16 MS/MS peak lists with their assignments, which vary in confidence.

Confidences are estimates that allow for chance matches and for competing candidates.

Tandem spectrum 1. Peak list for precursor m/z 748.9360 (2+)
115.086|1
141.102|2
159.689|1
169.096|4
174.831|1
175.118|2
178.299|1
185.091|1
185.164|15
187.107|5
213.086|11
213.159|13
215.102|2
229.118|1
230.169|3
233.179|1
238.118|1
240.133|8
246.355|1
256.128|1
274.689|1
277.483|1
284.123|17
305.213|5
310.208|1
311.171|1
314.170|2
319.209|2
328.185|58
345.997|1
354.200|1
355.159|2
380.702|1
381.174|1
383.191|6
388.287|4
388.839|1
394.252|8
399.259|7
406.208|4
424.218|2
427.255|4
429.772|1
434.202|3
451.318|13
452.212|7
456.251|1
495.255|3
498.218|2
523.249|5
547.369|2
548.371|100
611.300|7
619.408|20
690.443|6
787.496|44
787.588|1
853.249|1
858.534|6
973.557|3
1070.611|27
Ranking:
  VIDVPDAPAAPK(tmtpro) [high, 99%]
Assigned peaks: [(548.371, "y2"), (328.185, "b3"), (787.496, "y5"), (1070.611, "y8"), (619.408, "y3"), (284.123, "int(PDA)"), (185.164, "a2"), (451.318, "y1"), (213.159, "b2"), (213.086, "int(PD)"), (240.133, "int(APA)"), (399.259, "a4"), (452.212, "int(PDAPA)"), (690.443, "y4"), (858.534, "y6"), (383.191, "int(VPDA)"), (187.107, "int(DV-CO)"), (523.249, "int(PDAPAA)"), (305.213, "intact tag"), (427.255, "b4"), (169.096, "int(AP)"), (973.557, "y7"), (141.102, "int(AP-CO)"), (215.102, "int(DV)"), (355.159, "int(DAPA)"), (311.171, "int(APAA)"), (429.772, "y6^2"), (381.174, "int(PDAP)"), (185.091, "int(PD-CO)"), (229.118, "int(ID)")]

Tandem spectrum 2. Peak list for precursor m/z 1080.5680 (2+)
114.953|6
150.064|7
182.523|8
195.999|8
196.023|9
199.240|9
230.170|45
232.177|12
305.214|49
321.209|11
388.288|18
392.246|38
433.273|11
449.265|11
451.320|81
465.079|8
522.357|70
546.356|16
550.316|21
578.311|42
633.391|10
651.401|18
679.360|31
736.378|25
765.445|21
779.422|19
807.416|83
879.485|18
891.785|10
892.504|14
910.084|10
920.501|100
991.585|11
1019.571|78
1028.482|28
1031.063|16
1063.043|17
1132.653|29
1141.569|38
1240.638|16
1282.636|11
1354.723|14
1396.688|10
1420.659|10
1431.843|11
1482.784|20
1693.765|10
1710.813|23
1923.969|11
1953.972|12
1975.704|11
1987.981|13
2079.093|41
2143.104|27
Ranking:
  [+304.2071]-SGETGALVLC[+45.9877]NNEAK[+304.2071] [fairly high, 90%]
Assigned peaks: [(920.501, "b7"), (807.416, "b6"), (451.320, "y1"), (1019.571, "b8"), (522.357, "y2"), (305.214, "intact tag"), (578.311, "b3"), (1141.569, "y7"), (392.246, "b1"), (679.360, "b4"), (1132.653, "b9"), (1028.482, "y6"), (736.378, "b5"), (765.445, "y4"), (550.316, "a3"), (779.422, "a6"), (879.485, "y5"), (651.401, "y3"), (1240.638, "y8"), (892.504, "a7"), (449.265, "b2"), (633.391, "y3-H2O")]

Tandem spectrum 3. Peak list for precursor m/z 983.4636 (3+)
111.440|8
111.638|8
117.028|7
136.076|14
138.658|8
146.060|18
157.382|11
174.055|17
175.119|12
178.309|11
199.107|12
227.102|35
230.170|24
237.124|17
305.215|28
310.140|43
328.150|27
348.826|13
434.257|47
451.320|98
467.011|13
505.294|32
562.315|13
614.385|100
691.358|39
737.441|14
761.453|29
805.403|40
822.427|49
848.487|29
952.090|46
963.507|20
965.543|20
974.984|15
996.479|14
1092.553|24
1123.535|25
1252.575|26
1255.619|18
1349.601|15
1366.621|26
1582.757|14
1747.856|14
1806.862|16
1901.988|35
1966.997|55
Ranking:
  (tmtpro)-EAGENW(kyn)QENPETYEDSFYK(tmtpro) [fairly high, 90%]
Assigned peaks: [(614.385, "y2"), (451.320, "y1"), (434.257, "b1"), (310.140, "int(PET-H2O)"), (805.403, "b5"), (691.358, "b4"), (227.102, "int(PE)"), (505.294, "b2"), (848.487, "y4"), (761.453, "y3"), (305.215, "intact tag"), (328.150, "int(PET)"), (1252.575, "b8"), (1366.621, "b9"), (1123.535, "b7"), (1092.553, "y6"), (963.507, "y5"), (1255.619, "y7"), (1349.601, "b9-NH3"), (1582.757, "y10"), (136.076, "Y immonium"), (562.315, "b3"), (199.107, "int(PE-CO)")]

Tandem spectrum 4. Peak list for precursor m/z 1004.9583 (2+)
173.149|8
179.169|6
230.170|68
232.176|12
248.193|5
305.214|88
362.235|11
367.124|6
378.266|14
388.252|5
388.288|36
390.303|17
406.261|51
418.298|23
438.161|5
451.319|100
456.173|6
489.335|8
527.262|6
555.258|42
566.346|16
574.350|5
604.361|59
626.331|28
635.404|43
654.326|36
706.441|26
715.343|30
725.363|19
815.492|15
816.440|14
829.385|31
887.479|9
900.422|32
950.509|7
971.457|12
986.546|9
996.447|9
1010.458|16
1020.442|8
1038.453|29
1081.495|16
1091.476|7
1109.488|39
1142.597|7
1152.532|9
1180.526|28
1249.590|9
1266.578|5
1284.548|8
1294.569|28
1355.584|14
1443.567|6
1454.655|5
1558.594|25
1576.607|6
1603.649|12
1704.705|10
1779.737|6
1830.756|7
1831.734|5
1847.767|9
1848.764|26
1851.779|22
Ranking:
  [+304.2071]-TC[+45.9877]VAD[-18.0106]ESAANC[+45.9877]DK[+304.2071] [very low, 20%]
  [+304.2071]-TC[+45.9877]VADE[-18.0106]SAANC[+45.9877]DK[+304.2071] [very low, 15%]
  [+304.2071]-TC[+45.9877]VADES[-18.0106]AANC[+45.9877]DK[+304.2071] [very low, 5%]
  something unlisted [low, 60%]
The peaks do not settle the modification site.
Assigned peaks (top candidate): [(451.319, "y1"), (305.214, "intact tag"), (406.261, "b1"), (555.258, "b2"), (1109.488, "b8"), (654.326, "b3"), (900.422, "y5"), (829.385, "y4"), (715.343, "y3"), (1038.453, "b7"), (626.331, "a3"), (1180.526, "b9"), (1294.569, "b10"), (1558.594, "b12"), (725.363, "b4"), (1010.458, "a7"), (1081.495, "a8"), (566.346, "y2"), (1355.584, "y10"), (378.266, "a1"), (971.457, "y6"), (1603.649, "y12"), (996.447, "p-NH3^2"), (1152.532, "a9"), (1284.548, "y9"), (1020.442, "b7-H2O"), (1091.476, "b8-H2O"), (527.262, "a2"), (1443.567, "b11"), (1454.655, "y11"), (1266.578, "a10")]

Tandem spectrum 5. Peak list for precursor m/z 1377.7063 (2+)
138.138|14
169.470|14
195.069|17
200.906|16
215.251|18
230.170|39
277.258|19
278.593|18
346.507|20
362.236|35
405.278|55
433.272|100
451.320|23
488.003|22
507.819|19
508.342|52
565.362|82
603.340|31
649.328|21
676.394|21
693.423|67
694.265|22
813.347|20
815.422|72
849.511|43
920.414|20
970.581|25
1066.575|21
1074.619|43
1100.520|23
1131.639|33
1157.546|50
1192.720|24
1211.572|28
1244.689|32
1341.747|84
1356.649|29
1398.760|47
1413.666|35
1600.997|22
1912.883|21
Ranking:
  (tmtpro)-GAP(ox)GPDGNNGAQGPP(ox)GPQGVQGGK(tmtpro) [medium, 75%]
  something unlisted [very low, 25%]
Assigned peaks: [(433.272, "b2"), (1341.747, "y11"), (565.362, "y3"), (815.422, "b6"), (693.423, "y4"), (405.278, "a2"), (508.342, "y2"), (1157.546, "b10"), (1398.760, "y12"), (849.511, "y6"), (1074.619, "y8"), (1413.666, "b13"), (362.236, "b1"), (1131.639, "y9"), (1244.689, "y10"), (603.340, "b4"), (1356.649, "b12"), (1211.572, "b11-NH3"), (1100.520, "b9"), (451.320, "y1"), (676.394, "y4-NH3")]

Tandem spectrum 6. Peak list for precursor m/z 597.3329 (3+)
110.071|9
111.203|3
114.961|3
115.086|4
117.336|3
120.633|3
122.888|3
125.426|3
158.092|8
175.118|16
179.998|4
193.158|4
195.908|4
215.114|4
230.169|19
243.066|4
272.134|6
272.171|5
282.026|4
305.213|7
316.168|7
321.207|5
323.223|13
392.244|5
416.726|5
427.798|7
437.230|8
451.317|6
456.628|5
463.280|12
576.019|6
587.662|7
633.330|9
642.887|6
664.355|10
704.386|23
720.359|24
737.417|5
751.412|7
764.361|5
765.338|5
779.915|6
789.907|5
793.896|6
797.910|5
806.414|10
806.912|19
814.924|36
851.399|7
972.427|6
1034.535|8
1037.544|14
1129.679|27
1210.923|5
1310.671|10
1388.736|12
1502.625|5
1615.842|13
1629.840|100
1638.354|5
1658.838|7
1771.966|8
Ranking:
  (tmtpro)-SAPSGPVR(me)SSSGLGGR [fairly high, 85%]
  something unlisted [very low, 15%]
Assigned peaks: [(720.359, "y8"), (704.386, "b5"), (175.118, "y1"), (1388.736, "b12"), (463.280, "b2"), (1310.671, "y14-NH3"), (664.355, "y14^2"), (633.330, "y7"), (158.092, "y1-NH3"), (437.230, "y9-NH3^2"), (751.412, "b13^2"), (305.213, "intact tag"), (272.134, "y3-NH3"), (392.244, "b1"), (215.114, "y2-NH3")]

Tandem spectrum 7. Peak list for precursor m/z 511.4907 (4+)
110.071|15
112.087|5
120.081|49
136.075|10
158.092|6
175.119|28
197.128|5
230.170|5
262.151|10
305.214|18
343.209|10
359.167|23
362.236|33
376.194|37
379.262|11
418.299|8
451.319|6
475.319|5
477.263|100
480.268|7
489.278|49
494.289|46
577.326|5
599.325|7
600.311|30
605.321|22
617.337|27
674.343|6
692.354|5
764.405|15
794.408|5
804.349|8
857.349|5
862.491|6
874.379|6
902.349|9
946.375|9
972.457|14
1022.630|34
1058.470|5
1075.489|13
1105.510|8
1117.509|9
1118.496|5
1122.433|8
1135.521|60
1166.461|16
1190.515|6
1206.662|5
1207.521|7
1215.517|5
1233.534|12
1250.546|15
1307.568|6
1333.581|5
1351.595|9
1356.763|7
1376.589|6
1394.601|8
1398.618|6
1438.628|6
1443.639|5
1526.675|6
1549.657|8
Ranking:
  (tmtpro)-GDQSTDYGIFQINSR with a calcium ion in place of two protons (+37.947 Da); the site is not settled [fairly high, 90%]
Assigned peaks: [(477.263, "b2"), (489.278, "y4"), (120.081, "F immonium"), (376.194, "y3"), (362.236, "b1"), (600.311, "y5-NH3"), (175.119, "y1"), (617.337, "y5"), (359.167, "y3-NH3"), (605.321, "b3"), (305.214, "intact tag"), (1166.461, "b8"), (764.405, "y6"), (1250.546, "y10"), (136.075, "Y immonium"), (262.151, "y2"), (946.375, "b6"), (1351.595, "y11"), (1549.657, "y13-NH3"), (599.325, "y5-H2O"), (158.092, "y1-NH3"), (674.343, "b4-H2O"), (1438.628, "y12"), (1333.581, "y11-H2O"), (112.087, "R-NH3 immonium"), (692.354, "b4"), (577.326, "a3")]

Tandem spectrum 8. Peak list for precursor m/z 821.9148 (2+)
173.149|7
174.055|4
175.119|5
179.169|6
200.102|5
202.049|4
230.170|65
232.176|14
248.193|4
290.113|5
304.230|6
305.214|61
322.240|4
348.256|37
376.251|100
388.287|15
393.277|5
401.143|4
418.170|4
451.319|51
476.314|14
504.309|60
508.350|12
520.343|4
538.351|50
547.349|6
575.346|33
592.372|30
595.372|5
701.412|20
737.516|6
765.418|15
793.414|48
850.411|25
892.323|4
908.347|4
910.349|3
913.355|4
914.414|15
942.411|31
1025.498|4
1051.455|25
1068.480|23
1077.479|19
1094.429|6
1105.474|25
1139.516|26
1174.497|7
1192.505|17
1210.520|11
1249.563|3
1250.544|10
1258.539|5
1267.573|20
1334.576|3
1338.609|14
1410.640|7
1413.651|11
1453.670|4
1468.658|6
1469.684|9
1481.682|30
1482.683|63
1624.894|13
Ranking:
  [+304.2071]-AQAW[+31.9898]C[+45.9877]YSK[+304.2071] [low, 40%]
  something unlisted [low, 60%]
Assigned peaks: [(376.251, "b1"), (305.214, "intact tag"), (504.309, "b2"), (451.319, "y1"), (538.351, "y2"), (793.414, "b4"), (348.256, "a1"), (575.346, "b3"), (942.411, "b5"), (1139.516, "y6"), (850.411, "y4"), (1105.474, "b6"), (1051.455, "y5-NH3"), (1068.480, "y5"), (701.412, "y3"), (1267.573, "y7"), (1077.479, "a6"), (1192.505, "b7"), (765.418, "a4"), (914.414, "a5"), (476.314, "a2"), (1250.544, "y7-NH3"), (1174.497, "b7-H2O"), (547.349, "a3"), (200.102, "int(QA)"), (290.113, "int(AW[+31.9898])"), (418.170, "int(QAW[+31.9898])"), (520.343, "y2-H2O"), (1249.563, "y7-H2O")]

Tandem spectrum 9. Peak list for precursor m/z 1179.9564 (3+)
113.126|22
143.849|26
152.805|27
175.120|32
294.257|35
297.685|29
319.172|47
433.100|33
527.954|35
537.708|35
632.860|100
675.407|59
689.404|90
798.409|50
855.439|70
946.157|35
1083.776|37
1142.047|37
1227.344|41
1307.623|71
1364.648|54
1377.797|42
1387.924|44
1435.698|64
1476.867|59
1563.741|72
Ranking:
  (tmtpro)-GP(ox)K(tmtpro)GENGIVGPTGSVGAAGPSGPNGP(ox)P(ox)GPVGSR [very low, 15%]
  (tmtpro)-GP(ox)K(tmtpro)GENGIVGPTGSVGAAGPSGPNGPP(ox)GP(ox)VGSR [very low, 15%]
  something unlisted [medium, 70%]
The peaks do not settle the modification site.
Assigned peaks (top candidate): [(632.860, "b7^2"), (689.404, "b8^2"), (1563.741, "y18"), (1307.623, "y14"), (855.439, "y9"), (1435.698, "y16"), (1476.867, "b9"), (1364.648, "y15"), (798.409, "y8"), (319.172, "y3"), (1377.797, "b8"), (175.120, "y1")]

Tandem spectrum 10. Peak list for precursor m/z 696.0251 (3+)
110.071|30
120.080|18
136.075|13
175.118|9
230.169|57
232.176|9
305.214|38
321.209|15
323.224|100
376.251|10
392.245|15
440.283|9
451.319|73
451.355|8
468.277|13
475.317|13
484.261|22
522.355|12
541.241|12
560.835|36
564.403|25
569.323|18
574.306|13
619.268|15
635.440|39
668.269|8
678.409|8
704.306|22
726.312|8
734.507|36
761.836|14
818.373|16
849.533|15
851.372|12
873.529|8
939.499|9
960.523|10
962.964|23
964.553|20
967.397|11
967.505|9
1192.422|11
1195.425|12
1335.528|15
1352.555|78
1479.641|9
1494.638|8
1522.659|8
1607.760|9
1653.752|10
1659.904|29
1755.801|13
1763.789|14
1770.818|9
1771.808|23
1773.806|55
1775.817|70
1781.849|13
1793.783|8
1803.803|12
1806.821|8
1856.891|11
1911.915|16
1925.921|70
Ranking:
  [+304.2071]-SC[+45.9877]YFDRDDVALK[+304.2071] [fairly high, 90%]
Assigned peaks: [(1352.555, "b8"), (451.319, "y1"), (635.440, "y3"), (305.214, "intact tag"), (734.507, "y4"), (560.835, "y7^2"), (564.403, "y2"), (704.306, "b3"), (964.553, "y6"), (120.080, "F immonium"), (818.373, "b11^2"), (392.245, "b1"), (619.268, "b7^2"), (849.533, "y5"), (1335.528, "b8-NH3"), (761.836, "b10^2"), (136.075, "Y immonium"), (541.241, "b2"), (851.372, "b4"), (726.312, "b9^2"), (668.269, "b8-NH3^2"), (1522.659, "b10")]

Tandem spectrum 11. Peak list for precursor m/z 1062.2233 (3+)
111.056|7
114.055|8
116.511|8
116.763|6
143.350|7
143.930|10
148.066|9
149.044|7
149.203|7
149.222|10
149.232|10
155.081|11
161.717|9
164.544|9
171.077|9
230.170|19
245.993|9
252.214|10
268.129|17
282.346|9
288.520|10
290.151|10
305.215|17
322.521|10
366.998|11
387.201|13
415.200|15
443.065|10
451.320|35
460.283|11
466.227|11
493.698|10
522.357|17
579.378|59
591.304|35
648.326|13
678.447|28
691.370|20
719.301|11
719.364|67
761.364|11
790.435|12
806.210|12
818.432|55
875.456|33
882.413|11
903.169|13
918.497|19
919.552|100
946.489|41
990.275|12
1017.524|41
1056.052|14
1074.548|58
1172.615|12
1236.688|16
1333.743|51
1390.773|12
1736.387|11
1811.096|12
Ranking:
  (tmtpro)-GNDGAVGAAGPP(ox)GPTGPTGPP(ox)GFP(ox)GAVGAK(tmtpro) [low, 60%]
  something unlisted [low, 40%]
Assigned peaks: [(919.552, "y7"), (719.364, "b5"), (579.378, "y3"), (1074.548, "b10"), (818.432, "b6"), (1333.743, "y11"), (946.489, "b8"), (1017.524, "b9"), (591.304, "b3"), (451.320, "y1"), (875.456, "b7"), (678.447, "y4"), (691.370, "a5"), (918.497, "a8"), (268.129, "int(GPP(ox))"), (305.215, "intact tag"), (522.357, "y2"), (1236.688, "y10"), (415.200, "int(PP(ox)GF)"), (1056.052, "y20^2"), (648.326, "b4"), (1390.773, "y12"), (790.435, "a6"), (155.081, "int(GP)"), (466.227, "int(PP(ox)GPT)"), (460.283, "y7^2"), (171.077, "int(P(ox)G)")]

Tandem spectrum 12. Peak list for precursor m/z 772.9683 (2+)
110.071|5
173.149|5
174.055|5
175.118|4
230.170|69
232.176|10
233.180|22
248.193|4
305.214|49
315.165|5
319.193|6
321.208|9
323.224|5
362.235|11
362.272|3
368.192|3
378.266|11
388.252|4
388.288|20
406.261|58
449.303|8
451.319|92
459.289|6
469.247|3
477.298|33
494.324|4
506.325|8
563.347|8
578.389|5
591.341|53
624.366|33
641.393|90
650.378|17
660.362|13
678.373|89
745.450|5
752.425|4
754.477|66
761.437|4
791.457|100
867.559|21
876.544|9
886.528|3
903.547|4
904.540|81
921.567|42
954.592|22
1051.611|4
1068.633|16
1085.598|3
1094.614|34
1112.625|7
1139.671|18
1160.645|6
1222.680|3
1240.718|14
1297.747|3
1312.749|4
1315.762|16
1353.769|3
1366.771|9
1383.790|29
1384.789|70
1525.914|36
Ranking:
  (tmtpro)-TANSLLW(kyn)K(tmtpro) [fairly high, 90%]
Assigned peaks: [(791.457, "b5"), (451.319, "y1"), (641.393, "y2"), (678.373, "b4"), (904.540, "b6"), (754.477, "y3"), (406.261, "b1"), (591.341, "b3"), (305.214, "intact tag"), (1094.614, "b7"), (477.298, "b2"), (624.366, "y2-NH3"), (954.592, "y5"), (867.559, "y4"), (1139.671, "y7"), (650.378, "a4"), (1068.633, "y6"), (660.362, "b4-H2O"), (378.266, "a1"), (876.544, "a6"), (563.347, "a3"), (449.303, "a2"), (459.289, "b2-H2O"), (315.165, "int(NSL)"), (1051.611, "y6-NH3"), (886.528, "b6-H2O")]

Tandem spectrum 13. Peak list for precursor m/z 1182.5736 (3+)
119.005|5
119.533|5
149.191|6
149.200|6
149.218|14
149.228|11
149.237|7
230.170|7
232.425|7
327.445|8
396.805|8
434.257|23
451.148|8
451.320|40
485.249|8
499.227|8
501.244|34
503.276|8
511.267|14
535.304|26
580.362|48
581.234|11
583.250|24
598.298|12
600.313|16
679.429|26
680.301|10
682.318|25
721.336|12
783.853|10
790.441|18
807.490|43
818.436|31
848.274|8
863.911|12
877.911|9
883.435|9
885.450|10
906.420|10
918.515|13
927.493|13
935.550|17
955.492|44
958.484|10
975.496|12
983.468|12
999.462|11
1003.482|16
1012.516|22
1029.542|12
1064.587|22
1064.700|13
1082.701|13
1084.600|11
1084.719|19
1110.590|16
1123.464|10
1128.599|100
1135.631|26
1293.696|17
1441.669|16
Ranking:
  (tmtpro)-ETPWHGQGQ(deam)DQGQGPSQESAAEQGAVEK(tmtpro) [low, 50%]
  (tmtpro)-ETPWHGQ(deam)GQDQGQGPSQESAAEQGAVEK(tmtpro) [low, 45%]
The peaks do not settle the modification site.
Assigned peaks (top candidate): [(580.362, "y2"), (955.492, "b5"), (807.490, "y5"), (451.320, "y1"), (818.436, "b4"), (1135.631, "y8"), (535.304, "b2"), (679.429, "y3"), (434.257, "b1"), (1064.587, "y7"), (1012.516, "b6"), (790.441, "a4"), (935.550, "y6"), (1293.696, "y10"), (1441.669, "b10"), (918.515, "y6-NH3"), (721.336, "b10^2"), (906.420, "b14^2"), (877.911, "b13^2")]

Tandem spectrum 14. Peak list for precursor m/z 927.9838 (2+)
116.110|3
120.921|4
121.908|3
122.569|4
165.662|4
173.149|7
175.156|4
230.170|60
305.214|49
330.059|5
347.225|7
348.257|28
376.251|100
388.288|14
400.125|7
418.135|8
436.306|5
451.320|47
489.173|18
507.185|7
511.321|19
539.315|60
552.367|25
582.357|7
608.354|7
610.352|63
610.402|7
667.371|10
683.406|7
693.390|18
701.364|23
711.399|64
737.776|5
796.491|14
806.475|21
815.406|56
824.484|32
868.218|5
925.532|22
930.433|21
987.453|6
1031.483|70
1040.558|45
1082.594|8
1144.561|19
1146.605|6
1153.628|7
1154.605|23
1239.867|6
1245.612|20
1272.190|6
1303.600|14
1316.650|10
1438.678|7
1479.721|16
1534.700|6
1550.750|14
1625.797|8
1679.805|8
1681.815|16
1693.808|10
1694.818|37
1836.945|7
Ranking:
  [+304.2071]-AYATITN[+0.9840]NC[+45.9877]TK[+304.2071] [fairly high, 90%]
Assigned peaks: [(376.251, "b1"), (1031.483, "y6"), (711.399, "b4"), (610.352, "b3"), (539.315, "b2"), (815.406, "y4"), (305.214, "intact tag"), (451.320, "y1"), (1040.558, "b7"), (824.484, "b5"), (348.257, "a1"), (552.367, "y2"), (701.364, "y3"), (1154.605, "b8"), (925.532, "b6"), (806.475, "b5-H2O"), (930.433, "y5"), (1245.612, "y8"), (511.321, "a2"), (1144.561, "y7"), (693.390, "b4-H2O"), (1479.721, "y10"), (796.491, "a5"), (1303.600, "b9"), (1316.650, "y9"), (683.406, "a4"), (582.357, "a3")]

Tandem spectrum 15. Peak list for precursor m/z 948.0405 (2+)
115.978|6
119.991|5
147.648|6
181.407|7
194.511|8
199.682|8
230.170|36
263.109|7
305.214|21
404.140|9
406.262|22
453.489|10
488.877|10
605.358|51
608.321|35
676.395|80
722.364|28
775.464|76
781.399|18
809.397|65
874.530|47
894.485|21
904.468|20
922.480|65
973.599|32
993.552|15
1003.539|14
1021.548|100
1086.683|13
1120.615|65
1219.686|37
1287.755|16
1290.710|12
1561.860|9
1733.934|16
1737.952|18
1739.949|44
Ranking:
  (tmtpro)-TSDNSIVVVAGN(-nh3)K(tmtpro) [medium, 75%]
  something unlisted [very low, 25%]
Assigned peaks: [(1021.548, "b7"), (676.395, "y4"), (775.464, "y5"), (809.397, "b5"), (1120.615, "b8"), (922.480, "b6"), (605.358, "y3"), (874.530, "y6"), (1219.686, "b9"), (608.321, "b3"), (973.599, "y7"), (722.364, "b4"), (406.262, "b1"), (305.214, "intact tag"), (894.485, "a6"), (904.468, "b6-H2O"), (781.399, "a5"), (1287.755, "y10"), (993.552, "a7"), (1003.539, "b7-H2O"), (1086.683, "y8"), (404.140, "int(SDNS)")]

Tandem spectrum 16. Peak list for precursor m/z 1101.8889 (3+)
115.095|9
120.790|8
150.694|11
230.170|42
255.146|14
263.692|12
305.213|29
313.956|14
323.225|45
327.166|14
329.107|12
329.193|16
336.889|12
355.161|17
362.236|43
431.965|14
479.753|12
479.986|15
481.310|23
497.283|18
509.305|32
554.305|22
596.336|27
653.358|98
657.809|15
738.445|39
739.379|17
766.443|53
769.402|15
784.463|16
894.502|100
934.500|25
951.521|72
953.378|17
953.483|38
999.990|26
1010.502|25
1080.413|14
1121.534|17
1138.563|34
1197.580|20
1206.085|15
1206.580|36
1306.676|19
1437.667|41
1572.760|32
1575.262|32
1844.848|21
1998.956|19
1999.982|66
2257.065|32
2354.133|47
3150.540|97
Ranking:
  (tmtpro)-GHRGFSGLQGPPGSPGSPGEQGPSGASGPAGPR selected as M+2 [fairly high, 90%]
Assigned peaks: [(362.236, "b1"), (953.483, "y11"), (1138.563, "y13"), (305.213, "intact tag"), (1010.502, "y12"), (554.305, "y6"), (497.283, "y5"), (1121.534, "y13-NH3"), (329.193, "y3"), (769.402, "y9"), (255.146, "y2-NH3")]

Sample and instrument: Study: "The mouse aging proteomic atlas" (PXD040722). Taxonomy: Mus musculus. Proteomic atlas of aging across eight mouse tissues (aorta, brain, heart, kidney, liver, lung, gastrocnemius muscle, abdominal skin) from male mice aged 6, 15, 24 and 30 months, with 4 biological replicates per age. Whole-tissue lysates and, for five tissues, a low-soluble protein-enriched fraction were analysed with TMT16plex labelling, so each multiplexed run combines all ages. Protein cleavage by trypsin. The measurements were made on Orbitrap Fusion Lumos.